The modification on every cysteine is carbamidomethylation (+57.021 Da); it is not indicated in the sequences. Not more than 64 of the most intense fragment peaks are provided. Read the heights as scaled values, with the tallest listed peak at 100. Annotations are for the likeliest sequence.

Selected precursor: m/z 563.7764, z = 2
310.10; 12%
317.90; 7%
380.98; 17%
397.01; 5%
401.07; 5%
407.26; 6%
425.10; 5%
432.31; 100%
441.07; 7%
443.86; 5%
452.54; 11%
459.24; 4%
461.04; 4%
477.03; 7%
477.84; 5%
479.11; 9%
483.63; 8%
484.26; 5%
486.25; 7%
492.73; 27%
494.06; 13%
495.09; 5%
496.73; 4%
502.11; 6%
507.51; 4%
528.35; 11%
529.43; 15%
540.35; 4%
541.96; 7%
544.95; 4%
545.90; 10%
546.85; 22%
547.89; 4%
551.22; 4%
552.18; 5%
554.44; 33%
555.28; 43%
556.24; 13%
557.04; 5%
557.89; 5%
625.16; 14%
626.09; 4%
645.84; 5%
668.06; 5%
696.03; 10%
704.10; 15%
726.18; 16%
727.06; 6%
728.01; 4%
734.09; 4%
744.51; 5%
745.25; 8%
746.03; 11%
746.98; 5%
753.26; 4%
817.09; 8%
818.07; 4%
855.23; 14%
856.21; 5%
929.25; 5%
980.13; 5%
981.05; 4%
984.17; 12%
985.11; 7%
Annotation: [(310.10, "y2"), (380.98, "y3"), (494.06, "y4"), (625.16, "y5"), (726.18, "y6"), (855.23, "y7"), (984.17, "y8"), (492.73, "y8(2+)"), (528.35, "y9(2+)"), (401.07, "b4"), (502.11, "b5"), (746.03, "b7"), (817.09, "b8"), (477.03, "y4-NH3"), (483.63, "y8-H2O(2+)"), (554.44, "parent-H2O(2+)"), (495.09, "y4+i"), (626.09, "y5+i"), (727.06, "y6+i"), (746.98, "b7+i"), (818.07, "b8+i"), (856.21, "y7+i"), (985.11, "y8+i")]
Possible peptides:
1. AAEETMLAYK (prob. 99%)
Mods: none; Chemical formula: C49H79N11O17S; Monoisotopic mass: 1125.5376 Da; Error: +0.6 ppm; Share of listed intensity explained: 38%; Bond coverage: 8 of 9; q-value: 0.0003; Measured neutral mass: 1125.538 Da

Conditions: The enzyme used for digestion was trypsin. Which fragmentation method? CID. Fragment tolerance: 0.5 m/z.